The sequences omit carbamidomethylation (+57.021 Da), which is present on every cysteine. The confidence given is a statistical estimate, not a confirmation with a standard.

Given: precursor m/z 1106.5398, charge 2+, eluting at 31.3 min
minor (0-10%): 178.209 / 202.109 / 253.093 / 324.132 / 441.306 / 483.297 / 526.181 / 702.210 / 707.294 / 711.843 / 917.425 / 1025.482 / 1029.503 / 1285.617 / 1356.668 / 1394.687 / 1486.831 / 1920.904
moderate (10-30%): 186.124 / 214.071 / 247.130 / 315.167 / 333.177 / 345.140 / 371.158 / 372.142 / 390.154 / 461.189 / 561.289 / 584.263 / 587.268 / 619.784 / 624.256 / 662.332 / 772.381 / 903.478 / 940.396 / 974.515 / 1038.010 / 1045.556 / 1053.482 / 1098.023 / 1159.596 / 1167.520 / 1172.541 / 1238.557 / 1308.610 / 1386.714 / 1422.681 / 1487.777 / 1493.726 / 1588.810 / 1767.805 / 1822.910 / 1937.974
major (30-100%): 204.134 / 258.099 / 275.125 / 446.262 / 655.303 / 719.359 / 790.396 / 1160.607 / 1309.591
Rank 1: HHN(+0.98)AYTTNLNAAIAGTDLEGK
Match confidence: secure, 99%
PTMs: deamidation on N3; Elemental formula: C94H146N28O34; Error: +4.3 ppm; Intensity explained: 80%; Backbone bonds with an ion: 19 of 20; Protein match: Superoxide dismutase (Fjoh_1129, A5FKV6); Location: 31-51; Protein's organism: Flavobacterium johnsoniae
Peak identities: 204.134 [y2]; 333.177 [y3]; 446.262 [y4]; 561.289 [y5]; 662.332 [y6]; 719.359 [y7]; 790.396 [y8]; 903.478 [y9]; 974.515 [y10]; 1045.556 [y11]; 1159.596 [y12]; 1386.714 [y14]; 1487.777 [y15]; 1588.810 [y16]; 1822.910 [y18]; 1937.974 [y19]; 1038.010 [y20²⁺]; 275.125 [b2]; 390.154 [b3]; 461.189 [b4]; 624.256 [b5]; 940.396 [b8]; 1053.482 [b9]; 1167.520 [b10]; 584.263 [b10²⁺]; 1238.557 [b11]; 619.784 [b11²⁺]; 1309.591 [b12]; 655.303 [b12²⁺]; 1422.681 [b13]; 711.843 [b13²⁺]; 1493.726 [b14]; 186.124 [y2-H2O]; 315.167 [y3-H2O]; 772.381 [y8-H2O]; 1920.904 [y19-NH3]; 1029.503 [y20-NH3²⁺]; 372.142 [b3-H2O]; 707.294 [b6-H2O]; 247.130 [a2]; 1025.482 [a9]; 1394.687 [a13]; 1098.023 [p-NH3²⁺]; 253.093 [internal HN(+0.98)]; 324.132 [internal HN(+0.98)A]; 345.140 [internal AGTD]

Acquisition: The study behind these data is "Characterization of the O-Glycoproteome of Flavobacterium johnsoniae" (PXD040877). Species: Flavobacterium johnsoniae UW101. Conditions of this sample: strain: UW101; extract: SDS-PAGE gel bands, trypsin digest. The proteins had been digested by trypsin. The experiment used Orbitrap Fusion Lumos as its mass spectrometer.